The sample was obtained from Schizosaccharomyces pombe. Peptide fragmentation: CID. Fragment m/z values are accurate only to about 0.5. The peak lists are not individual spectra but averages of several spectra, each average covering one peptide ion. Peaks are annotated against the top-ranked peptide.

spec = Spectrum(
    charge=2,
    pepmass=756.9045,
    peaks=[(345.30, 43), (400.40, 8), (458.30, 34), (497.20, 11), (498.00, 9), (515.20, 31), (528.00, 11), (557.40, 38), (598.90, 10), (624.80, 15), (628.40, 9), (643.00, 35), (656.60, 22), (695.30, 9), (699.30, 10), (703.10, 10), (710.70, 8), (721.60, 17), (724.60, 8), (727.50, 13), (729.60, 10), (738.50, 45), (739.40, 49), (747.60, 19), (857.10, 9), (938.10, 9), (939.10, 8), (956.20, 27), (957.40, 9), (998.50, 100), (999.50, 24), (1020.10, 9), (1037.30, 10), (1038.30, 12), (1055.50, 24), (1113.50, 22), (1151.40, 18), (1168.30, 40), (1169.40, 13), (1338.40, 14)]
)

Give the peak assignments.
345.30 -> y3 +GIR, 458.30 -> y4 +I, 557.40 -> y5 +V, 656.60 -> y6 +V, 727.50 -> y7 +A, 998.50 -> y10 +PSS, 1113.50 -> y11 +D, 643.00 -> y13^2+ +GN, 400.40 -> b4, 515.20 -> b5 +D, 699.30 -> b7 +PS, 956.20 -> b10 +SAV, 1055.50 -> b11 +V, 1168.30 -> b12 +I, 710.70 -> y7-NH3, 497.20 -> b5-H2O, 1151.40 -> b12-NH3, 999.50 -> y10 13C, 1169.40 -> b12 13C

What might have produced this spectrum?
  DLGNDPSSAVVIGIR	99%

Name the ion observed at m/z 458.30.
Ion: y4. m/z: 458.30. Corresponds to the last 4 residues (IGIR), charge 1+.

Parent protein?
ATP-dependent 6-phosphofructokinase (pfk1, O42938), residues 882 to 896.